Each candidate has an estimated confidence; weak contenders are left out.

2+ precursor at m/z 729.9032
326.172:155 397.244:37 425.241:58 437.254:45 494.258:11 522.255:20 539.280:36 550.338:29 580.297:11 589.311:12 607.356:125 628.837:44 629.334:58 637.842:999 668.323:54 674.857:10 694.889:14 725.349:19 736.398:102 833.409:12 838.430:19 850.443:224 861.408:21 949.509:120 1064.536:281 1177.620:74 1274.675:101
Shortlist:
1. AIPLDVNEGIYVR - 0.99
Modifications: none
Formula: C66H107N17O20
Calculated mass: 1457.7878 Da
Backbone bonds with an ion: 9 of 12
Order taken from the database: A1-I2, Y11-R13
Peak identities:
437.25,y3 +YVR
550.34,y4 +I
607.36,y5 +G
736.40,y6 +E
850.44,y7 +N
949.51,y8 +V
1064.54,y9 +D
1177.62,y10 +L
589.31,y10 2+
1274.68,y11 +P
637.84,y11 2+
833.41,y7-NH3
628.84,y11-H2O 2+
629.33,y11-NH3 2+
326.17,int(PLD)
425.24,int(PLDV)
539.28,int(PLDVN)
668.32,int(PLDVNE)

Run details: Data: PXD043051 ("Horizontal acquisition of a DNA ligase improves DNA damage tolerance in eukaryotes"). In terms of species, the sample is from Adineta vaga. Soluble protein extraction by Dounce lysis, dialysis, FASP tryptic digestion, nanoUHPLC (C18 25 cm) on timsTOF Pro (Bruker) nanoLC-MS/MS. Sample details: material: whole animal soluble protein extract. The protease here was trypsin. The measurements were made on timsTOF Pro.